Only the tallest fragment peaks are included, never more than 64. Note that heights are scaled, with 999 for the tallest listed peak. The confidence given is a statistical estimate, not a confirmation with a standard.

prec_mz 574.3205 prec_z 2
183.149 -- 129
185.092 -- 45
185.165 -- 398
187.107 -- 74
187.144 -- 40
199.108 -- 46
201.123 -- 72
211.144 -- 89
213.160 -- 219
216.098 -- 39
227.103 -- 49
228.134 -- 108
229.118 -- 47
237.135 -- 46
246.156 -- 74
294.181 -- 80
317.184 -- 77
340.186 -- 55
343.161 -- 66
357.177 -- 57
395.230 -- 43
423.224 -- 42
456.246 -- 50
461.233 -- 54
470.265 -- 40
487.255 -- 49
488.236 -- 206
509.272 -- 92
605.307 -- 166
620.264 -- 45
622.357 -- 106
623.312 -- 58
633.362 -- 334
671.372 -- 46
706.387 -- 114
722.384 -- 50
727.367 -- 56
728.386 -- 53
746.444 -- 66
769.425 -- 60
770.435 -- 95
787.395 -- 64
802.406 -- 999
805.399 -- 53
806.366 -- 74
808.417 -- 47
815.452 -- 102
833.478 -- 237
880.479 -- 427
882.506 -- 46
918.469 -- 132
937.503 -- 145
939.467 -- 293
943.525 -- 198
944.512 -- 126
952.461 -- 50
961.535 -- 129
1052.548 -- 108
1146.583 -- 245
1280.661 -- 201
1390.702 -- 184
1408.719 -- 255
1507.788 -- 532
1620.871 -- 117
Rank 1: SVQSLPLEFK
Match probability: 99%
Modifications: none
Molecular formula: C53H86N12O16
Explained intensity: 16%
Backbone bonds with an ion: 6 of 9
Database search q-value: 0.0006
From protein: Protein SBE2 (SBE2, P42223)
Location: 471-480
Protein's organism: Saccharomyces cerevisiae
Neutral mass: 1146.626 Da
Residues the ladder does not order: S1-V2, P6-L7, F9-K10
Peak assignments: 294.181 [y2+] | 423.224 [y3+] | 633.362 [y5+] | 317.184 [y5++] | 746.444 [y6+] | 833.478 [y7+] | 961.535 [y8+] | 187.107 [b2+] | 943.525 [y8-H2O+] | 944.512 [y8-NH3+]

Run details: Organism(s): Saccharomyces cerevisiae. Conditions of this sample: material: affinity pull-down eluate. Digest: trypsin. The mass spectrometer used for acquisition was Orbitrap Fusion Lumos. The peak lists were processed by MaxQuant, which moves fragments of known charge to their 1+ m/z.